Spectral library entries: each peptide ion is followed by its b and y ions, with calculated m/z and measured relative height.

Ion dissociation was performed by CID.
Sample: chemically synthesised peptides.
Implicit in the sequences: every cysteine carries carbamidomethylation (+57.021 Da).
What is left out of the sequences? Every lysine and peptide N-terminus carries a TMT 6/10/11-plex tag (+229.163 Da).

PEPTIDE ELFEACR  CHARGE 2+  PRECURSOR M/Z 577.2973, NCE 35
m/z 175.12 intensiteit 9 "y1"
m/z 335.15 intensiteit 3 "y2"
m/z 359.21 intensiteit 25 "b1"
m/z 406.19 intensiteit 75 "y3"
m/z 472.30 intensiteit 21 "b2"
m/z 535.23 intensiteit 5 "y4"
m/z 619.37 intensiteit 22 "b3"
m/z 682.30 intensiteit 17 "y5"
m/z 748.41 intensiteit 100 "b4"
m/z 795.38 intensiteit 37 "y6"
m/z 819.45 intensiteit 40 "b5"
m/z 979.48 intensiteit 26 "b6"

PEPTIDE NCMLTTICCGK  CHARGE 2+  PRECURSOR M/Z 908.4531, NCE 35
m/z 344.21 intensiteit 13 "b1"
m/z 376.28 intensiteit 14 "y1"
m/z 433.30 intensiteit 20 "y2"
m/z 504.24 intensiteit 31 "b2"
m/z 534.77 intensiteit 2 "y7++"
m/z 591.31 intensiteit 1 "y8++"
m/z 593.33 intensiteit 26 "y3"
m/z 635.28 intensiteit 60 "b3"
m/z 736.85 intensiteit 12 "y10++"
m/z 748.37 intensiteit 61 "b4"
m/z 753.36 intensiteit 100 "y4"
m/z 849.42 intensiteit 47 "b5"
m/z 866.44 intensiteit 45 "y5"
m/z 950.46 intensiteit 30 "b6"
m/z 967.49 intensiteit 66 "y6"
m/z 1063.55 intensiteit 24 "b7"
m/z 1068.54 intensiteit 84 "y7"
m/z 1181.62 intensiteit 46 "y8"
m/z 1223.58 intensiteit 14 "b8"
m/z 1312.66 intensiteit 21 "y9"
m/z 1383.61 intensiteit 5 "b9"
m/z 1440.63 intensiteit 6 "b10"
m/z 1472.69 intensiteit 18 "y10"

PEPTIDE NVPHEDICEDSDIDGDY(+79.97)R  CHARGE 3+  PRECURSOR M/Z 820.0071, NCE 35
m/z 295.60 intensiteit 1 "y4++"
m/z 339.20 intensiteit 11 "b4++"
m/z 344.21 intensiteit 13 "b1"
m/z 403.72 intensiteit 14 "b5++"
m/z 409.66 intensiteit 1 "y6++"
m/z 418.15 intensiteit 78 "y2"
m/z 443.28 intensiteit 40 "b2"
m/z 461.24 intensiteit 100 "b6++"
m/z 467.17 intensiteit 2 "y7++"
m/z 517.78 intensiteit 25 "b7++"
m/z 533.18 intensiteit 5 "y3"
m/z 540.33 intensiteit 5 "b3"
m/z 568.20 intensiteit 1 "y9++"
m/z 590.20 intensiteit 66 "y4"
m/z 597.79 intensiteit 26 "b8++"
m/z 632.72 intensiteit 9 "y10++"
m/z 662.31 intensiteit 41 "b9++"
m/z 677.39 intensiteit 37 "b4"
m/z 705.22 intensiteit 44 "y5"
m/z 712.74 intensiteit 19 "y11++"
m/z 719.83 intensiteit 85 "b10++"
m/z 763.34 intensiteit 44 "b11++"
m/z 806.44 intensiteit 25 "b5"
m/z 826.79 intensiteit 2 "y13++"
m/z 877.40 intensiteit 36 "b13++"
m/z 891.31 intensiteit 8 "y14++"
m/z 921.46 intensiteit 19 "b6"
m/z 933.33 intensiteit 16 "y7"
m/z 934.91 intensiteit 52 "b14++"
m/z 959.84 intensiteit 16 "y15++"
m/z 963.42 intensiteit 26 "b15++"
m/z 1008.37 intensiteit 18 "y16++"
m/z 1020.37 intensiteit 46 "y8"
m/z 1020.94 intensiteit 83 "b16++"
m/z 1034.55 intensiteit 32 "b7"
m/z 1135.39 intensiteit 32 "y9"
m/z 1142.45 intensiteit 23 "b17++"
m/z 1194.58 intensiteit 7 "b8"
m/z 1264.44 intensiteit 16 "y10"
m/z 1323.62 intensiteit 2 "b9"
m/z 1424.47 intensiteit 10 "y11"
m/z 1438.65 intensiteit 1 "b10"
m/z 1537.55 intensiteit 4 "y12"
m/z 1652.58 intensiteit 4 "y13"

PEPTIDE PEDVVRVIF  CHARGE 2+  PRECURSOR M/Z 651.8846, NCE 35
m/z 279.17 intensiteit 2 "y2"
m/z 456.27 intensiteit 17 "b2"
m/z 463.27 intensiteit 32 "b6++"
m/z 512.80 intensiteit 32 "b7++"
m/z 534.34 intensiteit 5 "y4"
m/z 569.35 intensiteit 91 "b8++"
m/z 571.29 intensiteit 100 "b3"
m/z 633.41 intensiteit 4 "y5"
m/z 670.36 intensiteit 18 "b4"
m/z 732.48 intensiteit 78 "y6"
m/z 769.43 intensiteit 9 "b5"
m/z 847.50 intensiteit 15 "y7"
m/z 925.53 intensiteit 1 "b6"
m/z 976.55 intensiteit 2 "y8"
m/z 1024.60 intensiteit 2 "b7"